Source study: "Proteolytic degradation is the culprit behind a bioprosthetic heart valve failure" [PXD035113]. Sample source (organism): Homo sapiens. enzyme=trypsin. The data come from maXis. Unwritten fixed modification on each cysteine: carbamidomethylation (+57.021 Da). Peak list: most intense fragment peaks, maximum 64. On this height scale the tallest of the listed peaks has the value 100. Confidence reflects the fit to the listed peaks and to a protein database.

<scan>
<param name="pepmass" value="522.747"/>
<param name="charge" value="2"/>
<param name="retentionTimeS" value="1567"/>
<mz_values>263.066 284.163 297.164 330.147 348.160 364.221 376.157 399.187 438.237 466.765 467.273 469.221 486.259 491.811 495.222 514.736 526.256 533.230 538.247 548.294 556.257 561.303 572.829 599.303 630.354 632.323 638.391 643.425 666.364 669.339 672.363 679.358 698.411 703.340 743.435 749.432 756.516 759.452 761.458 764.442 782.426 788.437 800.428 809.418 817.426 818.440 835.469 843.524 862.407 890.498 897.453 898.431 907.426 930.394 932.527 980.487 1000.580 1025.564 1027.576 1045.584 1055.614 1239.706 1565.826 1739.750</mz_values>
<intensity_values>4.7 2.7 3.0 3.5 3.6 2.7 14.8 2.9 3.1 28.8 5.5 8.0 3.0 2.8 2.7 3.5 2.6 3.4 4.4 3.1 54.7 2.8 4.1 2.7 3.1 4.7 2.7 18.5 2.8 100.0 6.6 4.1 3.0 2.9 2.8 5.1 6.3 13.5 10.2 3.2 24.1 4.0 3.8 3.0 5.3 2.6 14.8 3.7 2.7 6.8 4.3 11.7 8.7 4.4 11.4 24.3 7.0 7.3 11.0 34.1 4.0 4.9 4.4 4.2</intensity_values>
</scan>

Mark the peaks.
263.066 -> b2, 348.160 -> a3, 376.157 -> b3, 469.221 -> y3, 538.247 -> y4-H2O, 556.257 -> y4, 669.339 -> y5, 782.426 -> y6, 897.453 -> y7

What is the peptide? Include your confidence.
1. M(ox)DILSYMR (0.99)

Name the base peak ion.
At m/z 669.339: y5, corresponding to the last 5 residues (LSYMR), charge 1+.

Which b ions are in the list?
b2 and b3.